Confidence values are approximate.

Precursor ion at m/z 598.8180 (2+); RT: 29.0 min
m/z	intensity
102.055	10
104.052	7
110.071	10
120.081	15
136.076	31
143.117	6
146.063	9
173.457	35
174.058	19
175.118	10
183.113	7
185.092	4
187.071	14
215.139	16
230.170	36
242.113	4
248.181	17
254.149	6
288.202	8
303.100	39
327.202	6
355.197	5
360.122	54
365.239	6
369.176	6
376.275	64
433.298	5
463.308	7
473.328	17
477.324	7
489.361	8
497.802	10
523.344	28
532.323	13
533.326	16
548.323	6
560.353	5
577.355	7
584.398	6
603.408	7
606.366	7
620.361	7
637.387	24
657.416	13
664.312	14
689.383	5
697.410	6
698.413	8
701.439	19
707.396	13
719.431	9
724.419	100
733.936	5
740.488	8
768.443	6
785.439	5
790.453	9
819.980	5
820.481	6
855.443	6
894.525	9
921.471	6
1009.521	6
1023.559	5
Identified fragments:
376.28: y1
523.34: y2
637.39: y3
724.42: y4
894.53: y6
1023.56: y7
174.06: b1
303.10: b2
360.12: b3
620.36: y3-NH3
707.40: y4-NH3
820.48: y5-NH3
146.06: a1
187.07: int. EG
102.06: imm. E
104.05: imm. M
120.08: imm. F
230.17: cleaved tag
Interpretation: (ac)-MEGISNFK(tmt) - 0.90
Theoretical neutral mass: 1195.6110 Da
Matched intensity: 52%
Bond coverage: 7 of 7
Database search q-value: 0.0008
Taxon: Homo sapiens
Stretches of unproven order: none

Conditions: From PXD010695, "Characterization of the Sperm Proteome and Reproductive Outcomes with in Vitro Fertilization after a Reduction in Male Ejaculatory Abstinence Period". The sample is from Homo sapiens. Conditions of this sample: material: sperm from semen; clinical group: normal. Proteolysis: trypsin. The instrument was Orbitrap Fusion, and the fragmentation method was HCD.